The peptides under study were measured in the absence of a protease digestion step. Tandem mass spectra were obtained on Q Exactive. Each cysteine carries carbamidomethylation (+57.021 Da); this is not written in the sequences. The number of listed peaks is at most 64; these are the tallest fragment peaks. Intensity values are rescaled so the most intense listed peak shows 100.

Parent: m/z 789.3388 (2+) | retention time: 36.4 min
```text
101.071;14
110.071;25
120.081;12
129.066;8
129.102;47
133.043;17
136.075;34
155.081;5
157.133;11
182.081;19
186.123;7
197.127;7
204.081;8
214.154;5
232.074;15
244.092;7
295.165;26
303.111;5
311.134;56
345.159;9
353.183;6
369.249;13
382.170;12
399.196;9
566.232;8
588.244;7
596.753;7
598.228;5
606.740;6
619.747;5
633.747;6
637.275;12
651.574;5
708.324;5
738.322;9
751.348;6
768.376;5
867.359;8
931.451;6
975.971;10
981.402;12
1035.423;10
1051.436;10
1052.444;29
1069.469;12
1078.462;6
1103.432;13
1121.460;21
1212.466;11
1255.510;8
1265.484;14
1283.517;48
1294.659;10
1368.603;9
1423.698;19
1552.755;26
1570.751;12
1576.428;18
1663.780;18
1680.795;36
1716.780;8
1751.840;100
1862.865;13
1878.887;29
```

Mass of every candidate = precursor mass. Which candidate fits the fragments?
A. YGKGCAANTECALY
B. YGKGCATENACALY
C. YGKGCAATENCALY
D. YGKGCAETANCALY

Answer: B, YGKGCATENACALY. How many b and y ions match? 9 for A, 11 for B, 9 for C and 9 for D.

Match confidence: 99%
Fragment annotation:
imm(C(cam)): 133.043
imm(Y): 136.075
y(1): 182.081
y(2): 295.165
ACA internal: 303.111
CAL internal: 345.159
b(5): 566.232
b(11)-NH3++: 598.228
b(11)++: 606.740
b(12)-NH3++: 633.747
b(6): 637.275
b(7): 738.322
b(8): 867.359
b(9): 981.402
b(10)-NH3: 1035.423
b(10): 1052.444
b(11): 1212.466
a(12): 1255.510
b(12): 1283.517